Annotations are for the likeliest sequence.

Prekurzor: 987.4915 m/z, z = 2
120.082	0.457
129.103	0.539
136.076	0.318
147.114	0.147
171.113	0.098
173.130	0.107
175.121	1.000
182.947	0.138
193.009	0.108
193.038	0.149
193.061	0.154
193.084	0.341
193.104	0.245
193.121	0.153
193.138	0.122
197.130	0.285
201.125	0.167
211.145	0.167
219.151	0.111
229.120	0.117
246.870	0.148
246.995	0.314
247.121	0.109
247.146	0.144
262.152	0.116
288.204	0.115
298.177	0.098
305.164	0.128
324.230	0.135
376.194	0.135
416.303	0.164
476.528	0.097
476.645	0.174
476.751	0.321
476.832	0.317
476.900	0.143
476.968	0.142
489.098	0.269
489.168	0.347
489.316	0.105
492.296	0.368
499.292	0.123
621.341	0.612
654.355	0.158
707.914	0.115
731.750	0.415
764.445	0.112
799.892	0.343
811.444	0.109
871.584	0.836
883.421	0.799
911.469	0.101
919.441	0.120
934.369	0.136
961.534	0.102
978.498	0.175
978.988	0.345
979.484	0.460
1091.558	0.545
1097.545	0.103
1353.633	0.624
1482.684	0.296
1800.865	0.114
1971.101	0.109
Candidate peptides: unidentified
Neutral mass: 1972.968 Da

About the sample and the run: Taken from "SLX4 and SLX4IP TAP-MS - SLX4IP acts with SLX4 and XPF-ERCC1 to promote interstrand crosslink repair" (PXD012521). In terms of species, the sample is from Homo sapiens. Conditions of this sample: strain: HEK293T; material: cells; genotype: stable expression of C-terminal SFB-tagged SLX4IP; treatment: untreated; extract: tandem affinity purification (streptavidin and S-protein beads). The proteins were cleaved with trypsin. MS instrument: Q Exactive | fragmentation: HCD.